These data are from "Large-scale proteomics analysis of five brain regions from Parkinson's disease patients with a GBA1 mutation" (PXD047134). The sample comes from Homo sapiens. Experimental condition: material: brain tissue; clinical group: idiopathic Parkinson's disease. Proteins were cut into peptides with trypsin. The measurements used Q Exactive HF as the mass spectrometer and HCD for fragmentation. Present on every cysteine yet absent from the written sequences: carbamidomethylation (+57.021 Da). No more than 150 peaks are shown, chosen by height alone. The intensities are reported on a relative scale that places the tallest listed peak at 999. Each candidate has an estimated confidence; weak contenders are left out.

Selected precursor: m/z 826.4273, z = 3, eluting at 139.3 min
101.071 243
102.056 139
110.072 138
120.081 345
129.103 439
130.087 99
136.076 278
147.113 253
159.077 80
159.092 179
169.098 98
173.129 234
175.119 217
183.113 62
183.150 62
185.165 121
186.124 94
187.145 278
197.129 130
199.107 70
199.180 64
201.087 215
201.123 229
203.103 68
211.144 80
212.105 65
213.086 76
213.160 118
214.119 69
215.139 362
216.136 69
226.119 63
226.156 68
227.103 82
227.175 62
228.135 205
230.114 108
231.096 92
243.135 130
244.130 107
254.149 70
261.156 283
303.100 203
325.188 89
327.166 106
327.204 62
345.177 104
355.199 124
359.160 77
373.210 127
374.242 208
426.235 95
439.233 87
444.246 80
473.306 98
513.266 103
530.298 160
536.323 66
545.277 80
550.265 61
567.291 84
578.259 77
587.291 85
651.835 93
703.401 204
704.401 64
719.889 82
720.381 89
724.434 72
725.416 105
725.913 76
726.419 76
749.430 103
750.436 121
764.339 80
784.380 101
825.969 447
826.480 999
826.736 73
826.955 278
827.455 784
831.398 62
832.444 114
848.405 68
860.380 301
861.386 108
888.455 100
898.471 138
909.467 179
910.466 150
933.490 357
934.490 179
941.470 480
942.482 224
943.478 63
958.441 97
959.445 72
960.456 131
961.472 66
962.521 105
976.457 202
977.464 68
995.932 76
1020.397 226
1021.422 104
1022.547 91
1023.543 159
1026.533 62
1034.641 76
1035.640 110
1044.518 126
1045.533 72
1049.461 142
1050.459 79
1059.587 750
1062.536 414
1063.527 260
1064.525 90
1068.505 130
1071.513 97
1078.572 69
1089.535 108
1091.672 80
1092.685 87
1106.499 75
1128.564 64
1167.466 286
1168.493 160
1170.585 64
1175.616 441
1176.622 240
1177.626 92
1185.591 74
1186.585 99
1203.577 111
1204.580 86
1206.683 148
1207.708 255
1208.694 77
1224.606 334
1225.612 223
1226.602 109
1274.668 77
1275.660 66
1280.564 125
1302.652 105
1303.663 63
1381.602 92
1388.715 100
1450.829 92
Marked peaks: immonium Q (101.071), immonium E (102.056), y1-H2O (129.103), y1-NH3 (130.087), y1 (147.113), a2 (187.145), b2-H2O (197.129), b2 (215.139), y2-NH3 (244.130), y2 (261.156), b3-H2O (325.188), int LNV (327.204), y3 (374.242), b4-H2O (426.235), b4 (444.246), y4 (473.306), b5-H2O (513.266), y6 (703.401), y6 isotope (704.401), y7 (832.444), b8 (848.405), y8 (933.490), y8 isotope (934.490), b9-H2O (958.441), b9-H2O isotope (959.445), b9 (976.457), b9 isotope (977.464), y9-H2O (1044.518), y9 (1062.536), b10-H2O (1071.513), b10 (1089.535), y10 (1175.616), y10 isotope (1176.622), y10 2nd isotope (1177.626), b11-H2O (1185.591), b11-H2O isotope (1186.585), b11 (1203.577), b11 isotope (1204.580), y11 (1274.668), y11 isotope (1275.660), b12 (1302.652), b12 isotope (1303.663), y12 (1388.715)
Best candidate: LTQTSSTEQLNVLETETEVLNK (99%)
Calculated mass: 2476.2544 Da
Explained intensity: 30%
Bonds covered: 15 of 21
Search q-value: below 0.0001
Taxon: Homo sapiens